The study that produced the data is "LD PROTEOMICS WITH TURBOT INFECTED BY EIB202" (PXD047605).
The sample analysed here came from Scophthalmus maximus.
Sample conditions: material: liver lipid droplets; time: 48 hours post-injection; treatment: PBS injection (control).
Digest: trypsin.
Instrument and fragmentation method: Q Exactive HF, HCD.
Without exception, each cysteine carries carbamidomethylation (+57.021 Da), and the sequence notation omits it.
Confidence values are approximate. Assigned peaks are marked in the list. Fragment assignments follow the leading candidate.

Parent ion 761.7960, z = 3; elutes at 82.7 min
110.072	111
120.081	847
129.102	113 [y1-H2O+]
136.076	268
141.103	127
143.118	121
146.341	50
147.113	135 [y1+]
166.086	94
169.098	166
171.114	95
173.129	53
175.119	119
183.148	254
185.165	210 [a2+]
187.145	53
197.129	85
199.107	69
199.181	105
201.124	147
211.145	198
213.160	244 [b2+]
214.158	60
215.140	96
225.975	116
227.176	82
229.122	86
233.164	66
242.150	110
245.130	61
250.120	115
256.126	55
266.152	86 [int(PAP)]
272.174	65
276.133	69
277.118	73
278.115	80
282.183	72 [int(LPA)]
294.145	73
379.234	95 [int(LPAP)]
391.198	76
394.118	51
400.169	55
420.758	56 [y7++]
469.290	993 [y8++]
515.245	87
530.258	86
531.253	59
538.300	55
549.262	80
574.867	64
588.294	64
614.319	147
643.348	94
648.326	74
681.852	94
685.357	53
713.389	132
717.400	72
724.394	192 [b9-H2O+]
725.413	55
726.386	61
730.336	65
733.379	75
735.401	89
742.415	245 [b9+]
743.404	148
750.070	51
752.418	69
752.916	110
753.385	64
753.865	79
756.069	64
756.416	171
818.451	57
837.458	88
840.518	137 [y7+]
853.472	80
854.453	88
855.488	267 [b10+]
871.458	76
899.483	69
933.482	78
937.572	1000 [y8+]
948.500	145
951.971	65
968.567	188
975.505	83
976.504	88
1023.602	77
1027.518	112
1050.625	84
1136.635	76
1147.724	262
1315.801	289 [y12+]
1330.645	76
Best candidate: VLISGGGSALLPAPIPPILLQEK
Assignment confidence: high, 90%
Close rivals: none
Calculated monoisotopic mass: 2282.3614 Da | Precursor error: +2.1 ppm | Share of listed intensity explained: 33% | Precursor neutral mass: 2282.366 Da